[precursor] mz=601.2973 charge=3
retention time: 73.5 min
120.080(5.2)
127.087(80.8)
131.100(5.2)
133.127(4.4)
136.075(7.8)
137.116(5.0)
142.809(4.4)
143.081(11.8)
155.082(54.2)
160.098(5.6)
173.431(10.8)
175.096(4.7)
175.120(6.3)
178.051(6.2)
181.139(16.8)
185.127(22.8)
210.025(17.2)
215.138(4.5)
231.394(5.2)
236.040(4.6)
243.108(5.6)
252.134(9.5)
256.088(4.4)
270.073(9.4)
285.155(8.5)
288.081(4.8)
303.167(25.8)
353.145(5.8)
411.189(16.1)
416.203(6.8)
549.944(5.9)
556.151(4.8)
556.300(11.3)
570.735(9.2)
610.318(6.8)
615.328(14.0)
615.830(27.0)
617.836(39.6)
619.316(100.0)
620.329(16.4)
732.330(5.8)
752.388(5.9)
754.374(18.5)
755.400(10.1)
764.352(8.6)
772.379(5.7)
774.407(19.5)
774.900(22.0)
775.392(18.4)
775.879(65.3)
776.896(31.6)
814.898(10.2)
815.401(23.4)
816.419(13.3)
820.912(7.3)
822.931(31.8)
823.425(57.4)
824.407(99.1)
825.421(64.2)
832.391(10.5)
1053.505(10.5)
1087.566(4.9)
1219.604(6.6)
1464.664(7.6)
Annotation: y_1 (185.127); y_6 (754.374); y_10^2+ (619.316); y_13^2+ (775.879); y_14^2+ (824.407); y_14^3+ (549.944); b_2 (155.082); b_3 (252.134); y_10-H2O (1219.604); y_14-H2O^2+ (815.401); a_2 (127.087); int(PPTD) (411.189); imm. Y (136.075)
Top candidate: GPPPTDPYGR(+10.01)PPPYDR(+10.01) - 70%
Neutral mass: 1800.870 Da

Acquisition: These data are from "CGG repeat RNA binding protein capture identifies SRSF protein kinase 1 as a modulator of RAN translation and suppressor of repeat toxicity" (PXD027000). Derived from Homo sapiens. The sample: strain: HEK293T; material: cells; extract: FLAG pull-down of PP7-tagged RNA. Proteins were proteolysed with trypsin. Precursors were fragmented using HCD; instrument: Orbitrap Fusion.